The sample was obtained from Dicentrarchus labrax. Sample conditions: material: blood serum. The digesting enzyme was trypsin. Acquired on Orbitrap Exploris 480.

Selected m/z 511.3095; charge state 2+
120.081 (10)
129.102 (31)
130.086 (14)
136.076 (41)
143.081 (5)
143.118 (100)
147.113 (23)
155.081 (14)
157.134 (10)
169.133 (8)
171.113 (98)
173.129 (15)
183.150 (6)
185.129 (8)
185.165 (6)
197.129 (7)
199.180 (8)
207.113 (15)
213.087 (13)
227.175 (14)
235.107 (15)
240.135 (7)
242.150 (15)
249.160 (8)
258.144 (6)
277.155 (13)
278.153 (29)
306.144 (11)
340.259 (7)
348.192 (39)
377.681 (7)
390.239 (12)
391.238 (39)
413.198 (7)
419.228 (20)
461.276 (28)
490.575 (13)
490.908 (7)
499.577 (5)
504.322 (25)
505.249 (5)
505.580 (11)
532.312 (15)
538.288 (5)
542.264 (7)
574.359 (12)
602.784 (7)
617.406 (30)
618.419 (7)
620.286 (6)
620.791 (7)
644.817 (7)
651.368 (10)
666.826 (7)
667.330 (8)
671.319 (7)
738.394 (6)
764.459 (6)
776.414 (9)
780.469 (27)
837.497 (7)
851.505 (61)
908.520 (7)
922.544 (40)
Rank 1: VAAYLILMK
Match probability: 99%
PTMs: none
Calculated monoisotopic mass: 1020.6042 Da
Error: +0.3 ppm
Explained intensity: 72%
Bonds covered: 8 of 8
Source protein: Apolipoprotein Ba (apoba, A0A8C4DSJ0)
Protein's organism: Dicentrarchus labrax
Neutral mass: 1020.604 Da
Interpreted peaks:
ion	m/z
y1 +K	147.11
y2 +M	278.15
y3 +L	391.24
y4 +I	504.32
y5 +L	617.41
y6 +Y	780.47
y7 +A	851.51
y8 +A	922.54
b2 +VA	171.11
b3 +A	242.15
y1-H2O	129.10
y1-NH3	130.09
a2	143.12
int. AA	143.08
int. LI-CO	199.18
int. AY-CO	207.11
int. LI	227.18
int. AY	235.11
int. YL-CO	249.16
int. YL	277.16
int. AAY	306.14
int. LIL	340.26
int. AYL	348.19
int. YLI	390.24
int. AAYL	419.23
int. AYLI	461.28
Y immonium	136.08